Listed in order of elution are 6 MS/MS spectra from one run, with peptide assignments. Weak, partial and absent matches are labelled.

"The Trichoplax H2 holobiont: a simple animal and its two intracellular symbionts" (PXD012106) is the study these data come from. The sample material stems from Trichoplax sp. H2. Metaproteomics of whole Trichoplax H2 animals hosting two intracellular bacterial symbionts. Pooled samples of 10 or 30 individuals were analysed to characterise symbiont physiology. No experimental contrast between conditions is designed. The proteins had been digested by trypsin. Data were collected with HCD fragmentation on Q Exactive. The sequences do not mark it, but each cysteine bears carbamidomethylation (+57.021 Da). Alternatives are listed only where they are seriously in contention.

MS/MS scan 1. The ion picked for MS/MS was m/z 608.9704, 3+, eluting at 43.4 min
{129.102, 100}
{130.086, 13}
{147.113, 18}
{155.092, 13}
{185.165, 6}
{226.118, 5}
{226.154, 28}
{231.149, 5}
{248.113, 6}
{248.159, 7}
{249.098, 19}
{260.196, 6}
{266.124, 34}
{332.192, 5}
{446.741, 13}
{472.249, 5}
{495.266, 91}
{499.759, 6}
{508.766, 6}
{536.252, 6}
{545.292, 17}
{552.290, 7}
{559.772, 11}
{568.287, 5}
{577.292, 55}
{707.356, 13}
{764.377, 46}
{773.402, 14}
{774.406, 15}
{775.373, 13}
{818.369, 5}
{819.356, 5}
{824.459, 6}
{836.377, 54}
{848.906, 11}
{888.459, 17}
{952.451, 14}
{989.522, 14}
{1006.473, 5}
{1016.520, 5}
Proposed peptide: KFGASTEDPKGPSSSTTK [good]
PTMs: none | Chemical formula: C77H125N21O30 | Calculated monoisotopic mass: 1823.8901 Da | From protein: Eukaryotic translation initiation factor 3 subunit G (TRIADDRAFT_63662, B3RPB6)
Ions assigned: 129.102: y1-H2O, 495.266: y10²⁺, 836.377: b8, 764.377: y8, 226.154: int. PK, 147.113: y1, 989.522: y10, 775.373: y16²⁺, 707.356: y7, 446.741: y9²⁺, 130.086: y1-NH3, 848.906: y17²⁺, 559.772: b11²⁺, 248.159: y2, 819.356: b8-NH3, 818.369: b8-H2O

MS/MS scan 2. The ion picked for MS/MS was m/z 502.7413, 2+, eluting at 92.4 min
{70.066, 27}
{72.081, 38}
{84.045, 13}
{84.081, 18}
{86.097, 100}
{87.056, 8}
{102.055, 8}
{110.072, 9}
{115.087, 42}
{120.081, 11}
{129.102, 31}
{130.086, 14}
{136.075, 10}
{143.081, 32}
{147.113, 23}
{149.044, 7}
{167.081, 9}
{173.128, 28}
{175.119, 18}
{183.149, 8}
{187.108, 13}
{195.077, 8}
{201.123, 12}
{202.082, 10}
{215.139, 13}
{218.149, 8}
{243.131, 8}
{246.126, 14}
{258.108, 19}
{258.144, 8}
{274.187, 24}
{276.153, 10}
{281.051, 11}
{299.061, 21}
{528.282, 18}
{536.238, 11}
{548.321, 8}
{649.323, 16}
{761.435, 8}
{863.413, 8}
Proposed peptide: EM(+15.99)TVYFAK [good]
PTMs: oxidation on M2 | Chemical formula: C46H69N9O14S | Calculated monoisotopic mass: 1003.4685 Da | From protein: Mitochondrial-processing peptidase subunit beta (TRIADDRAFT_63547, B3RIC4)
Ions assigned: 72.081: immonium V, 129.102: y1-H2O, 147.113: y1, 528.282: y4, 84.081: immonium K-NH3, 130.086: y1-NH3, 84.045: immonium E-H2O, 201.123: y2-NH3, 120.081: immonium F, 136.075: immonium Y, 102.055: a1, 218.149: y2
Likely also present: AADVLMEEK [z=2] - 143.081: b2, 258.108: b3, 276.153: y2, 536.238: y4, 649.323: y5, 863.413: y7

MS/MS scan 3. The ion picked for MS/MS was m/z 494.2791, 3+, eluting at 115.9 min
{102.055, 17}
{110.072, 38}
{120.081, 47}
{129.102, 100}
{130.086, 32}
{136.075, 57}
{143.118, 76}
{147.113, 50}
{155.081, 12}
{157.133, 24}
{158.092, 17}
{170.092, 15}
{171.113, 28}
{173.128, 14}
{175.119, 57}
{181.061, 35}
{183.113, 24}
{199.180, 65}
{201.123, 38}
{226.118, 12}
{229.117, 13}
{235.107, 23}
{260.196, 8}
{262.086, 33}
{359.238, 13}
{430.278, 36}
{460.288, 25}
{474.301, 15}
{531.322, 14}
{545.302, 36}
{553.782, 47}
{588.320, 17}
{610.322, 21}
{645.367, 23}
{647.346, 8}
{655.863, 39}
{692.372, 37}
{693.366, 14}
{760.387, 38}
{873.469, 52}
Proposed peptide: GLPRPSEVNASVVR [good]
PTMs: none | Chemical formula: C63H109N21O20 | Calculated monoisotopic mass: 1479.8158 Da | From protein: Uncharacterized protein (TRIADDRAFT_37778, B3RX31)
Ions assigned: 143.118: a2, 175.119: y1, 655.863: y12²⁺, 171.113: b2, 460.288: y4, 645.367: y6, 102.055: immonium E, 158.092: y1-NH3, 531.322: y5, 647.346: y12-NH3²⁺

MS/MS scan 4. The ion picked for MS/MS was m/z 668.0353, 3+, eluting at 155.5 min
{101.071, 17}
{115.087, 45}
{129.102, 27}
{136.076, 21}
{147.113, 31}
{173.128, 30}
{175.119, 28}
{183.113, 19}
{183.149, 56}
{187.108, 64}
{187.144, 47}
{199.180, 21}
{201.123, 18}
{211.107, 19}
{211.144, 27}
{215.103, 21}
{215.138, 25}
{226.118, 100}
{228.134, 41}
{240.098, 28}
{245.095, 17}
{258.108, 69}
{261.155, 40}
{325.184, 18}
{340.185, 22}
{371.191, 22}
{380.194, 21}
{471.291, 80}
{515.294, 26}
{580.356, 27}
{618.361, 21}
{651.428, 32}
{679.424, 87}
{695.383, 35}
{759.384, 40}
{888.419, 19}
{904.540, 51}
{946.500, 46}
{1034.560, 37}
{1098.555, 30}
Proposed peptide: RPIAAAVPQPIEPM(+15.99)PSGVR [good]
PTMs: oxidation on M14 | Chemical formula: C88H148N26O25S | Calculated monoisotopic mass: 2001.0830 Da | From protein: Dihydrolipoyllysine-residue succinyltransferase component of 2-oxoglutarate dehydrogenase complex, mitochondrial (TRIADDRAFT_61268, B3SAI2)
Ions assigned: 679.424: b7, 904.540: b9, 759.384: y7, 1034.560: y10-CH4SO, 695.383: y7-CH4SO, 651.428: a7, 1098.555: y10, 175.119: y1, 580.356: b6, 515.294: y5, 340.185: int. PIE, 371.191: y7-H2O²⁺, 380.194: y7²⁺, 888.419: y8, 325.184: int. VPQ, 101.071: immonium Q

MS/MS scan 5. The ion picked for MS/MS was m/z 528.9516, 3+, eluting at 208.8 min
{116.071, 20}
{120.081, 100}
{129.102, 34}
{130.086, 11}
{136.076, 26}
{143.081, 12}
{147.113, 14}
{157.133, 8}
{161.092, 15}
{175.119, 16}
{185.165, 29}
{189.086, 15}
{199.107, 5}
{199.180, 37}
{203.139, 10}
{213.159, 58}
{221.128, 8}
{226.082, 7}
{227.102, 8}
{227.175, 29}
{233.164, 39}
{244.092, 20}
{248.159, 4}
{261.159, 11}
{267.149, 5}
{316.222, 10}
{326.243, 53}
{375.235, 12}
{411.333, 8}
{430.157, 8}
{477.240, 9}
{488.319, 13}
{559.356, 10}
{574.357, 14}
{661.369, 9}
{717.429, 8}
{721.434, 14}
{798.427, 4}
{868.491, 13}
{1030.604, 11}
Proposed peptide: FISGFTGSAGTAIVTR [good]
PTMs: none | Chemical formula: C71H113N19O22 | Calculated monoisotopic mass: 1583.8308 Da | From protein: Xaa-Pro aminopeptidase 1 (TRIADDRAFT_64367, B3SBN7)
Ions assigned: 120.081: immonium F, 233.164: a2, 175.119: y1, 488.319: y4, 375.235: y3, 261.159: b2, 559.356: y5, 717.429: y7

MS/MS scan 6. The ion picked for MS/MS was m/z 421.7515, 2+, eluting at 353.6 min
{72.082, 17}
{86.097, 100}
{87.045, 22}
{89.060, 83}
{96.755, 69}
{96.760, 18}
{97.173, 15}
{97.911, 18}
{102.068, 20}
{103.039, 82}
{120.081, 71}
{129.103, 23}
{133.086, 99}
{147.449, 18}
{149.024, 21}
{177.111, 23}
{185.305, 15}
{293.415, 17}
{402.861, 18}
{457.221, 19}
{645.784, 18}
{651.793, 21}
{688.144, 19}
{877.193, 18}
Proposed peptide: KIPDLEK [tentative]
Ions assigned: 86.097: immonium L/I, 129.103: y1-H2O